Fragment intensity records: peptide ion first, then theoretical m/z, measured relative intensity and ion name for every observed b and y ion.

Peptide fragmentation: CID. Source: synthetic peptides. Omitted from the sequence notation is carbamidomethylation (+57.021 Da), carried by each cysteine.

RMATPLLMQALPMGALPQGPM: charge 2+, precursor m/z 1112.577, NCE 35
<pre>
359.186|1 (b3)
432.191|1 (y4)
460.234|2 (b4)
529.244|46 (y5)
557.286|1 (b5)
557.299|1 (b10²⁺)
613.841|1 (b11²⁺)
642.328|9 (y6)
662.367|1 (b12²⁺)
670.370|2 (b6)
713.365|1 (y7)
727.888|1 (b13²⁺)
756.398|1 (b14²⁺)
770.387|2 (y8)
783.455|8 (b7)
791.917|2 (b15²⁺)
848.459|3 (b16²⁺)
896.985|1 (b17²⁺)
901.427|1 (y9)
914.495|11 (b8)
961.015|4 (b18²⁺)
989.525|10 (b19²⁺)
998.480|89 (y10)
1038.052|2 (b20²⁺)
1042.554|9 (b9)
1113.591|1 (b10)
1182.601|3 (y12)
1226.675|100 (b11)
1310.660|5 (y13)
1323.728|2 (b12)
1441.700|5 (y14)
1454.768|7 (b13)
1511.790|2 (b14)
1554.784|2 (y15)
1582.827|12 (b15)
1667.868|1 (y16)
1695.911|72 (b16)
1764.921|4 (y17)
1792.964|1 (b17)
1865.969|1 (y18)
1921.022|1 (b18)
1937.006|1 (y19)
1978.043|1 (b19)
</pre>

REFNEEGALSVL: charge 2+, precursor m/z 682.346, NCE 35
<pre>
231.170|18 (y2)
286.151|1 (b2)
318.202|15 (y3)
403.177|1 (b6²⁺)
431.286|14 (y4)
433.219|3 (b3)
467.207|9 (b8²⁺)
502.324|4 (y5)
523.749|68 (b9²⁺)
547.262|6 (b4)
567.265|69 (b10²⁺)
616.799|100 (b11²⁺)
676.305|5 (b5)
688.388|1 (y7)
805.348|16 (b6)
817.430|3 (y8)
862.369|3 (b7)
931.473|2 (y9)
933.406|43 (b8)
1046.490|71 (b9)
1078.542|1 (y10)
1133.522|39 (b10)
1232.591|4 (b11)
</pre>

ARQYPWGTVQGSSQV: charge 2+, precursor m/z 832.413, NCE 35
<pre>
246.145|2 (y2)
333.177|6 (y3)
356.204|9 (b3)
420.209|3 (y4)
477.230|20 (y5)
519.267|93 (b4)
530.272|1 (b9²⁺)
594.301|5 (b10²⁺)
605.289|41 (y6)
616.320|8 (b5)
622.812|3 (b11²⁺)
666.328|11 (b12²⁺)
704.357|27 (y7)
709.844|12 (b13²⁺)
773.873|100 (b14²⁺)
802.399|62 (b6)
805.405|23 (y8)
859.421|14 (b7)
862.427|24 (y9)
960.469|33 (b8)
1048.506|6 (y10)
1059.537|83 (b9)
1145.559|97 (y11)
1187.596|77 (b10)
1244.617|13 (b11)
1308.622|7 (y12)
1331.649|30 (b12)
1418.681|23 (b13)
1436.680|5 (y13)
1546.740|1 (b14)
</pre>

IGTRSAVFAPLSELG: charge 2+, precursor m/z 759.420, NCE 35
<pre>
272.160|1 (b3)
318.166|1 (y3)
405.198|2 (y4)
416.737|1 (b8²⁺)
428.262|1 (b4)
452.256|1 (b9²⁺)
500.782|2 (b10²⁺)
515.294|2 (b5)
518.282|1 (y5)
557.324|6 (b11²⁺)
586.331|8 (b6)
600.840|5 (b12²⁺)
615.335|72 (y6)
623.843|1 (y12²⁺)
665.362|52 (b13²⁺)
674.367|1 (y13²⁺)
685.399|29 (b7)
686.372|41 (y7)
702.878|1 (y14²⁺)
721.904|63 (b14²⁺)
832.468|36 (b8)
833.440|24 (y8)
903.505|100 (b9)
932.509|5 (y9)
1000.557|2 (b10)
1003.546|1 (y10)
1090.578|1 (y11)
1113.641|16 (b11)
1200.674|5 (b12)
1246.679|1 (y12)
1329.716|4 (b13)
1347.727|1 (y13)
</pre>

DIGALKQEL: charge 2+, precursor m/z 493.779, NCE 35
<pre>
229.118|31 (b2)
259.153|1 (y4²⁺)
261.145|4 (y2)
286.140|13 (b3)
315.695|1 (y5²⁺)
351.213|1 (y6²⁺)
357.177|30 (b4)
363.711|1 (b7²⁺)
379.724|5 (y7²⁺)
389.203|4 (y3)
428.232|31 (b8²⁺)
436.266|3 (y8²⁺)
470.261|32 (b5)
517.298|32 (y4)
598.356|4 (b6)
630.382|40 (y5)
701.419|6 (y6)
726.414|16 (b7)
758.441|100 (y7)
855.457|41 (b8)
</pre>

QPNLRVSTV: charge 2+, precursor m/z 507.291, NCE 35
<pre>
219.134|65 (y2)
226.119|1 (b2)
306.166|34 (y3)
340.162|1 (b3)
394.735|16 (y7²⁺)
398.227|1 (b7²⁺)
405.234|43 (y4)
443.261|7 (y8²⁺)
448.751|23 (b8²⁺)
453.246|2 (b4)
561.336|100 (y5)
609.347|1 (b5)
674.420|10 (y6)
708.415|3 (b6)
788.462|8 (y7)
795.447|1 (b7)
885.515|1 (y8)
896.495|1 (b8)
</pre>

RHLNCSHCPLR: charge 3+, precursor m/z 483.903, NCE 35
<pre>
147.587|1 (b2²⁺)
175.119|13 (y1)
193.132|1 (y3²⁺)
204.129|1 (b3²⁺)
261.151|11 (b4²⁺)
273.147|2 (y4²⁺)
288.203|2 (y2)
294.167|7 (b2)
341.676|30 (y5²⁺)
384.682|6 (b6²⁺)
385.192|85 (y6²⁺)
385.256|85 (y3)
407.251|13 (b3)
453.212|51 (b7²⁺)
465.208|18 (y7²⁺)
521.294|15 (b4)
522.229|12 (y8²⁺)
533.227|48 (b8²⁺)
545.286|100 (y4)
578.771|7 (y9²⁺)
581.753|8 (b9²⁺)
638.295|27 (b10²⁺)
647.301|31 (y10²⁺)
681.325|10 (b5)
682.345|41 (y5)
768.357|21 (b6)
769.377|17 (y6)
905.416|8 (b7)
929.408|3 (y7)
1043.451|3 (y8)
1065.447|1 (b8)
1156.535|1 (y9)
</pre>

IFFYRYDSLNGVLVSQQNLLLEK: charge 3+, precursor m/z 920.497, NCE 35
<pre>
261.160|1 (b2)
276.155|4 (y2)
364.200|1 (b5²⁺)
365.229|1 (y6²⁺)
389.239|24 (y3)
408.228|1 (b3)
445.732|1 (b6²⁺)
493.287|4 (y8²⁺)
502.324|19 (y4)
503.245|5 (b7²⁺)
536.803|2 (y9²⁺)
571.292|2 (b4)
586.338|4 (y10²⁺)
615.408|7 (y5)
642.880|4 (y11²⁺)
660.325|1 (b10²⁺)
688.835|10 (b11²⁺)
692.414|1 (y12²⁺)
720.925|2 (y13²⁺)
727.393|2 (b5)
729.451|40 (y6)
738.370|37 (b12²⁺)
777.946|6 (y14²⁺)
794.912|58 (b13²⁺)
834.488|2 (y15²⁺)
844.446|55 (b14²⁺)
857.509|43 (y7)
878.004|5 (y16²⁺)
887.962|18 (b15²⁺)
890.456|5 (b6)
951.991|6 (b16²⁺)
985.568|20 (y8)
1005.483|5 (b7)
1016.020|26 (b17²⁺)
1017.049|13 (y18²⁺)
1072.600|100 (y9)
1092.515|3 (b8)
1129.584|35 (b19²⁺)
1171.668|35 (y10)
1176.632|1 (y20²⁺)
1186.126|21 (b20²⁺)
1205.599|6 (b9)
1242.668|40 (b21²⁺)
1284.752|22 (y11)
1307.189|45 (b22²⁺)
1319.642|3 (b10)
1323.700|1 (y22²⁺)
1376.663|2 (b11)
1383.821|2 (y12)
1440.842|1 (y13)
1475.732|11 (b12)
1588.816|7 (b13)
1687.884|7 (b14)
</pre>

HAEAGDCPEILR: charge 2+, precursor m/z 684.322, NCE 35
<pre>
209.103|20 (b2)
288.203|4 (y2)
291.119|1 (b6²⁺)
338.146|9 (b3)
371.135|30 (b7²⁺)
394.210|1 (y6²⁺)
401.287|8 (y3)
409.183|10 (b4)
466.204|4 (b5)
484.182|7 (b9²⁺)
515.753|3 (y9²⁺)
530.330|1 (y4)
540.724|1 (b10²⁺)
581.231|43 (b6)
615.793|4 (y11²⁺)
627.382|20 (y5)
741.262|9 (b7)
787.413|76 (y6)
902.440|11 (y7)
959.461|41 (y8)
967.357|8 (b9)
1030.499|71 (y9)
1080.442|6 (b10)
1159.541|100 (y10)
1193.526|8 (b11)
1230.578|33 (y11)
</pre>